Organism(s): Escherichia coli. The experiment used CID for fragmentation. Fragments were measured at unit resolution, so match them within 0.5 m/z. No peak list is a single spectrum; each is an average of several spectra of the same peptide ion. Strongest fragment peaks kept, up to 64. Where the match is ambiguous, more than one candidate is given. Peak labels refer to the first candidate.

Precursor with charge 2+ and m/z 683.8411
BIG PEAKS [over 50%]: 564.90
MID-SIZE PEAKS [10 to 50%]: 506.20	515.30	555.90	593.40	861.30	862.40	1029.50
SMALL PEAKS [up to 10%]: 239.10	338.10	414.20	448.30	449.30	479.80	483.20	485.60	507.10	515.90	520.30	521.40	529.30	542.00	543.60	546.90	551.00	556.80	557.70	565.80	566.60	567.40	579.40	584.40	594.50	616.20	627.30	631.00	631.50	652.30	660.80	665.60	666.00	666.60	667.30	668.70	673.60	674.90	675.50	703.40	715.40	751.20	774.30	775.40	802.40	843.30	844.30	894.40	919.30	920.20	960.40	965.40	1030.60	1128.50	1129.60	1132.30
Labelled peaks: y2 (239.10) | y3 (338.10) | y5 (506.20) | y10 (919.30) | b4 (448.30) | b6 (616.20) | b8 (774.30) | b9 (861.30) | b11 (1029.50) | b11^2 (515.30) | b12 (1128.50) | b12^2 (564.90) | b9-18 (843.30) | b12-18^2 (555.90) | prec-18^2 (674.90) | b4 13C (449.30) | y5 13C (507.10) | b8 13C (775.40) | b9 13C (862.40) | y10 13C (920.20) | b11 13C (1030.60) | b12 13C (1129.60)
Call: YAGRPASASPAVGY
Conf.: 0.99
Alternative assignments: none
Mods: none
Molecular formula: C61H91N17O19
Matched intensity: 66%
Bond coverage: 6 of 13